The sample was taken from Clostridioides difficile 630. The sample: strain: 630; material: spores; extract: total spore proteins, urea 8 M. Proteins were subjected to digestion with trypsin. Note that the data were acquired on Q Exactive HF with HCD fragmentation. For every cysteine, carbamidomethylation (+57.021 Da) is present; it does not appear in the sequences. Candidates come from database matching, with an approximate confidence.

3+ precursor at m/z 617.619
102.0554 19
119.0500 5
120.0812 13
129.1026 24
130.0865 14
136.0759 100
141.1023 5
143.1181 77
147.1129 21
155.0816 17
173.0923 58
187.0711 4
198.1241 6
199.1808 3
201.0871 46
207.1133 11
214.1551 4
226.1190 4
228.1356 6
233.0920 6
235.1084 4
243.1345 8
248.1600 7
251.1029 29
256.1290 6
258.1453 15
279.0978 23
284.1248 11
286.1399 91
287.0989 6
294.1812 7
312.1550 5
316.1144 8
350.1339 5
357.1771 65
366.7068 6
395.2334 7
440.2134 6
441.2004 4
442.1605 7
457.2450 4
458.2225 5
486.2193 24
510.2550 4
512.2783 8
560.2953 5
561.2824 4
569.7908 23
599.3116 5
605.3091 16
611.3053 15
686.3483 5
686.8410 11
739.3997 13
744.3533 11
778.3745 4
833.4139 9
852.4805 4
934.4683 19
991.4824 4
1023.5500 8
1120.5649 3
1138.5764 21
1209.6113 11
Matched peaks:
147.1129,y1 +K
248.1600,y2 +T
395.2334,y3 +F
510.2550,y4 +D
611.3053,y5 +T
739.3997,y6 +K
852.4805,y7 +I
1023.5500,y9 +GN
512.2783,y9++
1138.5764,y10 +N(deam)
569.7908,y10++
1209.6113,y11 +A
605.3091,y11++
686.8410,y12++ +Y
744.3533,y13++ +D
201.0871,b2 +AE
129.1026,y1-H2O
130.0865,y1-NH3
1120.5649,y10-H2O
561.2824,y10-NH3++
173.0923,a2
187.0711,AN(deam) internal
207.1133,YA-CO internal
228.1356,NI internal
235.1084,YA internal
251.1029,YD-CO internal
279.0978,YD internal
287.0989,N(deam)GN internal
350.1339,DYA internal
442.1605,YDY internal
102.0554,Imm-E
120.0812,Imm-F
136.0759,Imm-Y
Rank 1: AEYDYAN(deam)GNIKTDFTK (confidence 0.99)
Calculated monoisotopic mass: 1849.8370 Da
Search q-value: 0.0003
Protein's organism: Clostridioides difficile
Observed mass: 1849.835 Da
Stretches of unproven order: A1-E2, G8-N9